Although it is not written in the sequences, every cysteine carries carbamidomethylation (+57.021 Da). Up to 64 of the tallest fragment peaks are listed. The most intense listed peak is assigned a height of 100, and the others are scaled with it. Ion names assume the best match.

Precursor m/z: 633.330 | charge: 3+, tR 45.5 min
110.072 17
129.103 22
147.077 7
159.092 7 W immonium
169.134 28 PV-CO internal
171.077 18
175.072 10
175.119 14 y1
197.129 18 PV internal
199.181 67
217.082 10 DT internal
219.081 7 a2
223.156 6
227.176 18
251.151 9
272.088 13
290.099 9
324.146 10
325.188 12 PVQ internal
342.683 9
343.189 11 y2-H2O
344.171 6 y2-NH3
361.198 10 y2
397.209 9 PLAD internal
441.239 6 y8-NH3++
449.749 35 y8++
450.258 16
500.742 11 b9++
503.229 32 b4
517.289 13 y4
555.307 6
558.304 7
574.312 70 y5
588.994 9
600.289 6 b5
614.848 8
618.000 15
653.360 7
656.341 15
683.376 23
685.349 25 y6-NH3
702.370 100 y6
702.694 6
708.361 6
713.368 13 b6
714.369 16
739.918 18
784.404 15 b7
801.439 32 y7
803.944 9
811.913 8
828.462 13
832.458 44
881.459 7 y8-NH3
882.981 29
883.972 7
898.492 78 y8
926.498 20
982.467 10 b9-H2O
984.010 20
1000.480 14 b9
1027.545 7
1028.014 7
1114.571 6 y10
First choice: N[Deamidated]MKQPLADTPVQGGVWR
Certainty: leaning
Alternatives: NMKQ[Deamidated]PLADTPVQGGVWR, doubtful
The site of the modification is ambiguous.
From protein: Diphthine methyltransferase (DPH7, Q9BTV6) | Species: Homo sapiens | Measured neutral mass: 1896.968 Da

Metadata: Sample origin: Homo sapiens. The digesting enzyme was trypsin. Fragmentation method: HCD.